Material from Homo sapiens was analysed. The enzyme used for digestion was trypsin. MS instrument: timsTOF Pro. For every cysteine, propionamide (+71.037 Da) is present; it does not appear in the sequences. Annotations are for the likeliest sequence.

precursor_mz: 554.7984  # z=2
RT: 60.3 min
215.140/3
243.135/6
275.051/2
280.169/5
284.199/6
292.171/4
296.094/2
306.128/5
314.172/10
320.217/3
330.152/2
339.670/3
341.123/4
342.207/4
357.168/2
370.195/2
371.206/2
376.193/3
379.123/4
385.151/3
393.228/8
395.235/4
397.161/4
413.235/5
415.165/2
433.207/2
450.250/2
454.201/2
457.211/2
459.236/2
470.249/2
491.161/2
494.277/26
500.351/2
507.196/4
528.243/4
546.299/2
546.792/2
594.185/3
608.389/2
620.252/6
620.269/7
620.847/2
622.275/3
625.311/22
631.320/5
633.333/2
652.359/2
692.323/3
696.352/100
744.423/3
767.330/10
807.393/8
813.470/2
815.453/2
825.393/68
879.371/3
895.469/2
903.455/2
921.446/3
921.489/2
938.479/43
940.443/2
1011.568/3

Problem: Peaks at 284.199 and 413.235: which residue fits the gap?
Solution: The two peaks differ by 129.036; this matches glutamate (E), residue mass 129.043.

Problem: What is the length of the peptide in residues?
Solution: 10 residues long.

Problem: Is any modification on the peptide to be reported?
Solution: No modification to report.

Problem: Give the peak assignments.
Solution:
m/z 215.140: internal LE-CO
m/z 243.135: internal LE
m/z 284.199: b3
m/z 314.172: internal LEA
m/z 339.670: y6-H2O 2+
m/z 376.193: y3-NH3
m/z 393.228: y3
m/z 395.235: b4-H2O
m/z 413.235: b4
m/z 494.277: y4
m/z 625.311: y5
m/z 696.352: y6
m/z 807.393: y7-H2O
m/z 825.393: y7
m/z 921.446: y8-NH3
m/z 938.479: y8

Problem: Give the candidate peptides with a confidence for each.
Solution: AVLEAMTAFR
Confidence: 0.99

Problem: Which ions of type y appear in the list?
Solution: y3, y4, y5, y6, y7 and y8.

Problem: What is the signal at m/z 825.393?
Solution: m/z 825.393 corresponds to y7, i.e. the last 7 residues (EAMTAFR), charge 1+.

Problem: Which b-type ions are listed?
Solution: b3 and b4.